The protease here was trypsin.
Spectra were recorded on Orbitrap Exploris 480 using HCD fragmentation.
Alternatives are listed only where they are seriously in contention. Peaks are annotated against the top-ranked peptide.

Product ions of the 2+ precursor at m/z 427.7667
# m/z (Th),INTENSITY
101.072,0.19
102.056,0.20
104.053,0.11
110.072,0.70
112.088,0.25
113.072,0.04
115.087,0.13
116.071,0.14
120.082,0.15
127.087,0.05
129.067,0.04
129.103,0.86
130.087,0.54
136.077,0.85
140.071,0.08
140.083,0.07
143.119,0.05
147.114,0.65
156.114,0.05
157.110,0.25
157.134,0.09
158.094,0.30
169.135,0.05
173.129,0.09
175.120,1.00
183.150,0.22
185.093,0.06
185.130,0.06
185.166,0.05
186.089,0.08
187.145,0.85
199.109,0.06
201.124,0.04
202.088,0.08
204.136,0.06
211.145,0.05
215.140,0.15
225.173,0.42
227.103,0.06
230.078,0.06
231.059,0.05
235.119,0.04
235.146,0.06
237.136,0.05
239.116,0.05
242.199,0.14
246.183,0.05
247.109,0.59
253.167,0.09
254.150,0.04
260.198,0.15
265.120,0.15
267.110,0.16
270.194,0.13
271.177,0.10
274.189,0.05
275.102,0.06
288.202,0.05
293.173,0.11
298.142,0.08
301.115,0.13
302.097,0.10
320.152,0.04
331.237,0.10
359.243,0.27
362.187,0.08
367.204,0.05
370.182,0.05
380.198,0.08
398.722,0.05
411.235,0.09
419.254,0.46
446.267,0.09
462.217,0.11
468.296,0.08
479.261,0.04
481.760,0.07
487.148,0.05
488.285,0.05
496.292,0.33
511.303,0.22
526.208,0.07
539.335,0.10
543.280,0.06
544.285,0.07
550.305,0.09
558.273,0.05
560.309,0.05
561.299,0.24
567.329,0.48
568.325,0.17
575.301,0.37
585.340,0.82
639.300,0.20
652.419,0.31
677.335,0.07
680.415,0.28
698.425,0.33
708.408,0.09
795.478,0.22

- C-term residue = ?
  Arginine, symbol R.

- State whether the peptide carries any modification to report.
  No modifications to list.

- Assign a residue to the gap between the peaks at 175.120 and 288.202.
  A difference of 113.082 is observed; it matches leucine or isoleucine (L/I), residue mass 113.084.

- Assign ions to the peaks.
  175.120 = y1; 288.202 = y2; 359.243 = y3; 488.285 = y4; 585.340 = y5; 293.173 = y5++; 698.425 = y6; 270.194 = b2; 496.292 = b4; 567.329 = b5; 680.415 = b6; 157.110 = y1-H2O; 158.094 = y1-NH3; 271.177 = y2-NH3; 253.167 = b2-NH3; 479.261 = b4-NH3; 550.305 = b5-NH3; 242.199 = a2; 468.296 = a4; 539.335 = a5; 652.419 = a6; 419.254 = precursor-NH3++; 298.142 = int PEA; 102.056 = imm E; 112.088 = imm R-NH3

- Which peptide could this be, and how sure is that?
  RIPEALR - high